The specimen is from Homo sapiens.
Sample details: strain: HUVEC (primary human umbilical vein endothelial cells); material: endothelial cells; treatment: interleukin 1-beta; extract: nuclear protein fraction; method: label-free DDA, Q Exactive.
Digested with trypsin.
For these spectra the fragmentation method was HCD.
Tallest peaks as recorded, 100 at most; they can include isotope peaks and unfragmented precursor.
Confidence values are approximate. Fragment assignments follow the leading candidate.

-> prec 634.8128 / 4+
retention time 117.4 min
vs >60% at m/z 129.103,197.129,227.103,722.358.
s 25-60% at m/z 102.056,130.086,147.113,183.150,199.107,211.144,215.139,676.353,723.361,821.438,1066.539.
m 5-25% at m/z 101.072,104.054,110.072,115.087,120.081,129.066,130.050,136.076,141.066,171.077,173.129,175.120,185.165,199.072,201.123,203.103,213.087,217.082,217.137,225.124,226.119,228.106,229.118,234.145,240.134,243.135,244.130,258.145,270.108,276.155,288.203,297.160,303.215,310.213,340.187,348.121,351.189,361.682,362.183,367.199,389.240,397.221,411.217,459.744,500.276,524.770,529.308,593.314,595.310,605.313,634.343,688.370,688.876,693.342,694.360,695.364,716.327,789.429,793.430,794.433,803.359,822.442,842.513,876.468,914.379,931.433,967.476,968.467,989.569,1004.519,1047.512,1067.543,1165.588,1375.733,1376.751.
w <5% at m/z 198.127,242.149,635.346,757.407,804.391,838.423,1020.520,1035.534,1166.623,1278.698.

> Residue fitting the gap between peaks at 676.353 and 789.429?
For a gap of 113.076, the match is leucine or isoleucine (L/I), with residue mass 113.084.

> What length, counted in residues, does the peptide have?
A total of 22 residues.

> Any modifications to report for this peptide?
Modifications to report: none.

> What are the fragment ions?
147.113 is y1+, 276.155 is y2+, 389.240 is y3+, 605.313 is y5+, 676.353 is y6+, 789.429 is y7+, 876.468 is y8+, 1004.519 is y9+, 693.342 is y18+++, 722.358 is y19+++, 243.135 is b2+, 129.103 is y1-H2O+, 130.086 is y1-NH3+, 258.145 is y2-H2O+, 500.276 is y4-H2O+, 225.124 is b2-H2O+, 102.056 is a1+, 215.139 is a2+, 101.072 is immonium Q

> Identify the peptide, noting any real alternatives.
ELESSEDRLDKTEQSLASELEK, 0.99

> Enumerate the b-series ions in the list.
b2.

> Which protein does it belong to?
Leucine zipper protein 1 (LUZP1, Q86V48), residues 164 to 185.

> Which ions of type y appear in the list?
y1, y2, y3, y5, y6, y7, y8, y9, y18 and y19.